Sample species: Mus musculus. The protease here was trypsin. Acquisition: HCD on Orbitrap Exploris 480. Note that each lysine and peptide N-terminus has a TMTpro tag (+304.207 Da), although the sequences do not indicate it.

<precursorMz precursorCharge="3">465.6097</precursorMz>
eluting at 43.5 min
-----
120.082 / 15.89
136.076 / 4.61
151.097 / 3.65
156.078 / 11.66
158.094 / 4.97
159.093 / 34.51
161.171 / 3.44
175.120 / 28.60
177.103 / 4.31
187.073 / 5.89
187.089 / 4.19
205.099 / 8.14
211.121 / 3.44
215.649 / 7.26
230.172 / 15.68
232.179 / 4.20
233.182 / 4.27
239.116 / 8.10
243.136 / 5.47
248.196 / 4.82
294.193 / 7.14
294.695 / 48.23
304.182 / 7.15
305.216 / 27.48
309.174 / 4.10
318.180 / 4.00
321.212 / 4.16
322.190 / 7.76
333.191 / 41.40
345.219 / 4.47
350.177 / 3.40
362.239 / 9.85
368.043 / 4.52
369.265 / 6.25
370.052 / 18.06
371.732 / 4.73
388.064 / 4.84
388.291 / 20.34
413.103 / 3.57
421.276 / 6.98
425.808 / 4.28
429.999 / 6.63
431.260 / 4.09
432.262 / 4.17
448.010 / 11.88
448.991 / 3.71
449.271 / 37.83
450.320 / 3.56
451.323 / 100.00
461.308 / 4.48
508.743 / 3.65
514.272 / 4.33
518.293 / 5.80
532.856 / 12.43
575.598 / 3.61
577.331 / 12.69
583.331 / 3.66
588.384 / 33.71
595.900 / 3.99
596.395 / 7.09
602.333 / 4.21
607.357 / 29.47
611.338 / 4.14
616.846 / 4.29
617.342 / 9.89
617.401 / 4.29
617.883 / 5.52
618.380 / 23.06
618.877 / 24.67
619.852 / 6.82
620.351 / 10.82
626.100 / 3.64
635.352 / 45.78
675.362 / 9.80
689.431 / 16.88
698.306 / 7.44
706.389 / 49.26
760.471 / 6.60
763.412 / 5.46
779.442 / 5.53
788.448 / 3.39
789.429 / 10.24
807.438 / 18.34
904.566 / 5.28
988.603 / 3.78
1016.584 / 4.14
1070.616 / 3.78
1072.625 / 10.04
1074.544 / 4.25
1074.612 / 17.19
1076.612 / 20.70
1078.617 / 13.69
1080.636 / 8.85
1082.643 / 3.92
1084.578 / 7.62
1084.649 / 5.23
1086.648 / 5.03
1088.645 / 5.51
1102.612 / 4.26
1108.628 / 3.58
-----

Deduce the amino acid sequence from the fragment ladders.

The precursor appears at m/z 465.6097 with charge 3+; its neutral mass is 1393.807 Da.

From a start of water plus a proton (19.018), the y ions read from the C-terminal end:
y1 451.323: +432.305 = K(+304.21)
y2 588.384: +137.061 = H
y3 689.431: +101.047 = T
y4 760.471: +71.040 = A
Whole peptide (MH+) minus the last y ion: 634.34 = an unassigned stretch

The b ions, taken from the N-terminus, build up from a proton (1.007):
b1 362.239: +361.232 = G with the terminal +304.21
b2 449.271: +87.032 = S
b3 635.352: +186.081 = W
b4 706.389: +71.037 = A
b5 807.438: +101.049 = T
Interval from the last b ion to the full peptide (MH+ less H2O): 569.37 = a gap consistent with H + K(+304.21)

Peptide matched to the spectrum: GSWATHK, computed mass 1393.796 Da.

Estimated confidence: 0.99
Peaks accounted for: 159.093 is immonium W; 211.121 is int(TH-CO); 239.116 is int(TH); 294.695 is y2²⁺; 305.216 is tag ion; 345.219 is y3²⁺; 362.239 is b1; 371.732 is y4-H2O²⁺; 421.276 is a2; 431.260 is b2-H2O; 449.271 is b2; 451.323 is y1; 588.384 is y2; 607.357 is a3; 617.342 is b3-H2O; 635.352 is b3; 689.431 is y3; 706.389 is b4; 760.471 is y4; 779.442 is a5; 789.429 is b5-H2O; 807.438 is b5